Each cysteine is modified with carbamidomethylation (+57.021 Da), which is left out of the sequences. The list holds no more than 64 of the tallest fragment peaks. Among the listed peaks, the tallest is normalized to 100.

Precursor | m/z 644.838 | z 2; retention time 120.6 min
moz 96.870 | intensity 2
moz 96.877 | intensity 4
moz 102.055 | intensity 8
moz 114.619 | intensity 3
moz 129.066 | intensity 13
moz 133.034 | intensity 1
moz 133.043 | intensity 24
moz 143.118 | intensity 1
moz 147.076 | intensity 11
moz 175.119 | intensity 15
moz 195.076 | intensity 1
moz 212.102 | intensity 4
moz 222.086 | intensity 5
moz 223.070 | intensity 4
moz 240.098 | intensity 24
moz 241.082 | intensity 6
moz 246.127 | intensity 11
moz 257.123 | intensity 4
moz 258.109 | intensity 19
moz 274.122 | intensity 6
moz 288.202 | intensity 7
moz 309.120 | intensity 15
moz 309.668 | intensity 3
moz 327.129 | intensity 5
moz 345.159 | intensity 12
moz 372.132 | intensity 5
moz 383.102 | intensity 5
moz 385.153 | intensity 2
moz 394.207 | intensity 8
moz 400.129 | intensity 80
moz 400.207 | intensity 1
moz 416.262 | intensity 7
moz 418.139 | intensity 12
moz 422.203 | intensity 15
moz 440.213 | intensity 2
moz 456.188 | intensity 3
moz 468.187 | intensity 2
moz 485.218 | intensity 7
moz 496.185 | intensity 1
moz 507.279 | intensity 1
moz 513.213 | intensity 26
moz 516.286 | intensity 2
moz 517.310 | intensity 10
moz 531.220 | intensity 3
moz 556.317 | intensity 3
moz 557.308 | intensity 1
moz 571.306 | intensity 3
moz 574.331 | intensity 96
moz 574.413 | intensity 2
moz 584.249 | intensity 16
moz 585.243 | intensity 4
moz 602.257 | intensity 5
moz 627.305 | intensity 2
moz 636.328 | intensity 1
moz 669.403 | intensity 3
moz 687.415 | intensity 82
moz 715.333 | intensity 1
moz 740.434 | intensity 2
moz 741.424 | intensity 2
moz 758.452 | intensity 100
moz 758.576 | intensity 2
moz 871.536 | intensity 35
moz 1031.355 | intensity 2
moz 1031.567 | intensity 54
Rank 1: EQCLALGTQLR [firm, 99%]
Modified residues: only the fixed ones; Formula: C53H93N17O18S; Bond coverage: 9 of 10; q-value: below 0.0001; Measured neutral mass: 1287.661 Da
Peak identities: a1 102.055, imm. C(cam) 133.043, y1 175.119, b2-H2O 240.098, b2-NH3 241.082, int(CL-CO) 246.127, b2 258.109, int(CL) 274.122, y2 288.202, int(CLA) 345.159, b3-H2O 400.129, y3 416.262, b3 418.139, y9-H2O^2+ 507.279, b4-H2O 513.213, y9^2+ 516.286, y4 517.310, b4 531.220, y5-H2O 556.317, y5-NH3 557.308, y10-H2O^2+ 571.306, y5 574.331, b5-H2O 584.249, b5 602.257, parent-NH3^2+ 636.328, y6-H2O 669.403, y6 687.415, y7-H2O 740.434, y7-NH3 741.424, y7 758.452, y8 871.536, y9 1031.567

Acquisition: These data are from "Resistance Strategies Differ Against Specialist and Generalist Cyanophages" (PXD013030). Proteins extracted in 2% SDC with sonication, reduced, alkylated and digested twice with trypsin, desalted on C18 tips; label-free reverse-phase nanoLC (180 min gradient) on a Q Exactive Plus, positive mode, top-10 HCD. The sample: organism: Synechococcus; treatment: cyanophage infection. The peptides come from proteins digested with trypsin. Tandem mass spectra were obtained by HCD.